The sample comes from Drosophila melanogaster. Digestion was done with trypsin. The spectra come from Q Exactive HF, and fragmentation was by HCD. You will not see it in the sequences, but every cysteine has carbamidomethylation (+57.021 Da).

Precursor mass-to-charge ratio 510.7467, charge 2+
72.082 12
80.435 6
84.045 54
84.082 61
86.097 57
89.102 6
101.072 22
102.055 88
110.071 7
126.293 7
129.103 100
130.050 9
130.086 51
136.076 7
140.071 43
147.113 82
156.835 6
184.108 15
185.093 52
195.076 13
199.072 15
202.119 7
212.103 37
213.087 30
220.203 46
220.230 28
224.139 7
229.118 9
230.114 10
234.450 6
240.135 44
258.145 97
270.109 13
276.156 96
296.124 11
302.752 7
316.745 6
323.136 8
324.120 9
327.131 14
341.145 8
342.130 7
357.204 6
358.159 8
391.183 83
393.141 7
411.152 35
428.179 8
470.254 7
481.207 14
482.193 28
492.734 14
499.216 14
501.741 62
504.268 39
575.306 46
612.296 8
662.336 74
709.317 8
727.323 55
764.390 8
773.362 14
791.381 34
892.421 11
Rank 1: QTESAIDEK
Probability correct: 0.99
Molecular formula: C41H69N11O19
Precursor error: +1.7 ppm
Share of listed intensity explained: 71%
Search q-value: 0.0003
Protein match: Stretchin-Mlck, isoform U (Strn-Mlck, A0A0B4KG35)
Fragment annotation: 84.045 (imm(E-H2O)), 84.082 (imm(K-NH3)), 86.097 (imm(L/I)), 101.072 (a1+), 102.055 (imm(E)), 129.103 (y1-H2O+), 130.086 (y1-NH3+), 147.113 (y1+), 202.119 (a2+), 212.103 (b2-H2O+), 213.087 (b2-NH3+), 229.118 (int(ID)), 230.114 (b2+), 258.145 (y2-H2O+), 276.156 (y2+), 341.145 (b3-H2O+), 342.130 (b3-NH3+), 358.159 (int(IDE)), 391.183 (y3+), 428.179 (b4-H2O+), 499.216 (b5-H2O+), 501.741 (precursor-H2O++), 504.268 (y4+), 575.306 (y5+), 612.296 (b6-H2O+), 662.336 (y6+), 727.323 (b7-H2O+), 773.362 (y7-H2O+), 791.381 (y7+), 892.421 (y8+)